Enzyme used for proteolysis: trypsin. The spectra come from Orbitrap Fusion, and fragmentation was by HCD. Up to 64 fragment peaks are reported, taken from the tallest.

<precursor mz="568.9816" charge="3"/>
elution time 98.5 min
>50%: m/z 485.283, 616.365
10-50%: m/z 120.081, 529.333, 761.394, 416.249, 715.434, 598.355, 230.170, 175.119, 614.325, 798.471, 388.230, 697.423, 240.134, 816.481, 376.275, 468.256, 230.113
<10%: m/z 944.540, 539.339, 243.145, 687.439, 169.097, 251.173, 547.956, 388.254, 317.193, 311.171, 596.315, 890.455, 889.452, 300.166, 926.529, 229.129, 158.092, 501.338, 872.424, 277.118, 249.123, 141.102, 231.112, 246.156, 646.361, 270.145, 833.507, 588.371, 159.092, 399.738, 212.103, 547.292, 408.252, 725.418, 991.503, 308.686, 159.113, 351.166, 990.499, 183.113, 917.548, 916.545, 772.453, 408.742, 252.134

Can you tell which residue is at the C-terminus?
Arginine, R.

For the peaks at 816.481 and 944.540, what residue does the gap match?
The match is glutamine (Q): gap 128.059, residue mass 128.059.

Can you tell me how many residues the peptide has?
The peptide is 13 residues long.

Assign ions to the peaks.
175.119: y1
246.156: y2
317.193: y3
388.230: y4
485.283: y5
243.145: y5++
614.325: y6
761.394: y7
889.452: y8
990.499: y9
416.249: b1
529.333: b2
616.365: b3
715.434: b4
816.481: b5
944.540: b6
158.092: y1-NH3
229.129: y2-NH3
300.166: y3-NH3
468.256: y5-NH3
596.315: y6-H2O
872.424: y8-NH3
598.355: b3-H2O
697.423: b4-H2O
798.471: b5-H2O
926.529: b6-H2O
388.254: a1
501.338: a2
588.371: a3
687.439: a4
916.545: a6
141.102: PA-CO internal
169.097: PA internal
212.103: TQ-H2O internal
230.113: TQ internal
240.134: PAA internal
249.123: FE-CO internal
277.118: FE internal
311.171: PAAA internal
120.081: imm. F
159.092: imm. W
230.170: tag ion
890.455: y8 isotope
917.548: a6 isotope
991.503: y9 isotope

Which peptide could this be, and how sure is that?
(+229.16)-WISVTQFEPAAAR (prob. 0.99)

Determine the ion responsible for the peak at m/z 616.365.
The ion at m/z 616.365 is b3, corresponding to the first 3 residues (WIS), charge 1+.

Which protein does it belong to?
Aminopeptidase (Dmel\CG11951, Q9VAM2), residues 156 to 168; the same sequence is also encoded elsewhere (other genes: 1).

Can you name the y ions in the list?
y1, y2, y3, y4, y5, y6, y7, y8 and y9.